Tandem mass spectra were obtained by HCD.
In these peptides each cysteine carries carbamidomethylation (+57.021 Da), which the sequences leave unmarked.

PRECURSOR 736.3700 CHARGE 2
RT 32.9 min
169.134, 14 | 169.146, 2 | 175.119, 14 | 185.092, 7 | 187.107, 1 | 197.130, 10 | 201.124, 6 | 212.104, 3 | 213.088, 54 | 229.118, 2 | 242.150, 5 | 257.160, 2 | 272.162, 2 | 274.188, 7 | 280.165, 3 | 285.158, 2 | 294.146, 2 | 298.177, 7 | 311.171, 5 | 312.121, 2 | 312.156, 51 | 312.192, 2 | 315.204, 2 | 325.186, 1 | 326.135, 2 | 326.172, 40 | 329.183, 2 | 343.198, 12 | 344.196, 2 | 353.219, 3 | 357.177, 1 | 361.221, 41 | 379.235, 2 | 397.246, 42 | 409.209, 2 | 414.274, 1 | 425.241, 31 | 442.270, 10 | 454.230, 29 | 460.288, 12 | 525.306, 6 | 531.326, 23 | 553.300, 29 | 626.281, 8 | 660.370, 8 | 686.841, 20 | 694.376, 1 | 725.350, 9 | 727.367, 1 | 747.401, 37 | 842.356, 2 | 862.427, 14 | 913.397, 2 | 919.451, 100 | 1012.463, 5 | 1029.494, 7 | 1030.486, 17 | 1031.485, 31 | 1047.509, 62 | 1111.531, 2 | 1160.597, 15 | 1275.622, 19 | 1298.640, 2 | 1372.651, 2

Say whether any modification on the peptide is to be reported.
Modifications to report: none.

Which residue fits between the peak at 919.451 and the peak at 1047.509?
The gap is 128.058, which matches glutamine (Q), residue mass 128.059.

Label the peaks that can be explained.
175.119 is y1 +R; 274.188 is y2 +V; 361.221 is y3 +S; 460.288 is y4 +V; 531.326 is y5 +A; 660.370 is y6 +E; 747.401 is y7 +S; 862.427 is y8 +D; 919.451 is y9 +G; 1047.509 is y10 +Q; 1160.597 is y11 +I; 1275.622 is y12 +D; 686.841 is y13++ +P; 197.130 is b2 +VP; 312.156 is b3 +D; 425.241 is b4 +I; 553.300 is b5 +Q; 725.350 is b7 +GD; 1012.463 is b10 +SEA; 1111.531 is b11 +V; 257.160 is y2-NH3; 344.196 is y3-NH3; 1029.494 is y10-H2O; 1030.486 is y10-NH3; 294.146 is b3-H2O; 169.134 is a2; 397.246 is a4; 525.306 is a5; 727.367 is precursor-H2O++; 185.092 is int. PD-CO; 187.107 is int. VS; 201.124 is int. DI-CO; 213.088 is int. PD; 229.118 is int. DI; 242.150 is int. IQ; 326.172 is int. PDI; 357.177 is int. DIQ; 454.230 is int. PDIQ; 626.281 is int. PDIQGD

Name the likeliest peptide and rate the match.
VPDIQGDSEAVSVR
Conf.: 99%

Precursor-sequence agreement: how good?
That is an error of -4.1 ppm, since the calculated m/z is 736.3730.

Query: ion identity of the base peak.
The peak at m/z 919.451 is the ion y9, which here means the last 9 residues (GDSEAVSVR), charge 1+.

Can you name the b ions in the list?
b2, b3, b4, b5, b7, b10 and b11.